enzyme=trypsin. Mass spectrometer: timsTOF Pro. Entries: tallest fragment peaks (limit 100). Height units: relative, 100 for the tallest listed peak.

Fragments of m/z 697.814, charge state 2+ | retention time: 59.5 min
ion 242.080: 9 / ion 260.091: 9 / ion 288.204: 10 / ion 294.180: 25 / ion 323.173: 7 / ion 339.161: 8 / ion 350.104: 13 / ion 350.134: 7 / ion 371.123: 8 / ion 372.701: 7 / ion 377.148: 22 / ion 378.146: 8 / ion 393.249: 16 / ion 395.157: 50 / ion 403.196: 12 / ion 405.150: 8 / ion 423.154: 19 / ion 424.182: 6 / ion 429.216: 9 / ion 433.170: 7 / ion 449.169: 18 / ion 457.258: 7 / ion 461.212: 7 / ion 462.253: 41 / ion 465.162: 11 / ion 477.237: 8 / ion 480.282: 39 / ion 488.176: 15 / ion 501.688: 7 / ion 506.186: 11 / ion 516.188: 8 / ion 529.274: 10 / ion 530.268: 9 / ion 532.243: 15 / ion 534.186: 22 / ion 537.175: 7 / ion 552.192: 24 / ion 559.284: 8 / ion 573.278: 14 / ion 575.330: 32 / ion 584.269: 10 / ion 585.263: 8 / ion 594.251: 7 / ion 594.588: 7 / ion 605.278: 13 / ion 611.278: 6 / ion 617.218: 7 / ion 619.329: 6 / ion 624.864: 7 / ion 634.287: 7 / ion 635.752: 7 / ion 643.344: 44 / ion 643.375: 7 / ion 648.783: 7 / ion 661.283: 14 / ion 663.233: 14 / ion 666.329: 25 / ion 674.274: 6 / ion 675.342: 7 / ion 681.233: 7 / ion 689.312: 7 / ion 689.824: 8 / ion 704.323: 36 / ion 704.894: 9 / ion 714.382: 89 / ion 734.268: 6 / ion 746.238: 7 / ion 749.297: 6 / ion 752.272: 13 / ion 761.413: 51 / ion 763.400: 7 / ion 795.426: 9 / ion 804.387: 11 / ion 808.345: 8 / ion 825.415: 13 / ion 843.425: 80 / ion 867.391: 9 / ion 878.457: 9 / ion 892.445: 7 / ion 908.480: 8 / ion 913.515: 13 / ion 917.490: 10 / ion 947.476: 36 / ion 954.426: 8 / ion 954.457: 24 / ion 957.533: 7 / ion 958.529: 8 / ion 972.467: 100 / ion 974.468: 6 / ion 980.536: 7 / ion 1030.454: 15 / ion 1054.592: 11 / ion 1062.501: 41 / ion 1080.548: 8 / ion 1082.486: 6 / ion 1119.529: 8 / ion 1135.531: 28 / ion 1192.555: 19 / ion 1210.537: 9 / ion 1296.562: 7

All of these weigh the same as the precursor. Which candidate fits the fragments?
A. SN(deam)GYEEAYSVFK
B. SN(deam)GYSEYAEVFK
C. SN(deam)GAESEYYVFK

A, i.e. SN(deam)GYEEAYSVFK.

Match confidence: 0.98
Marked peaks: 294.180 [y2], 393.249 [y3], 480.282 [y4], 643.344 [y5], 714.382 [y6], 843.425 [y7], 972.467 [y8], 1135.531 [y9], 1192.555 [y10], 260.091 [b3], 423.154 [b4], 552.192 [b5], 681.233 [b6], 752.272 [b7], 825.415 [y7-H2O], 954.457 [y8-H2O], 242.080 [b3-H2O], 534.186 [b5-H2O], 734.268 [b7-H2O], 395.157 [a4], 350.134 [internal GYE], 465.162 [internal N(deam)GYE]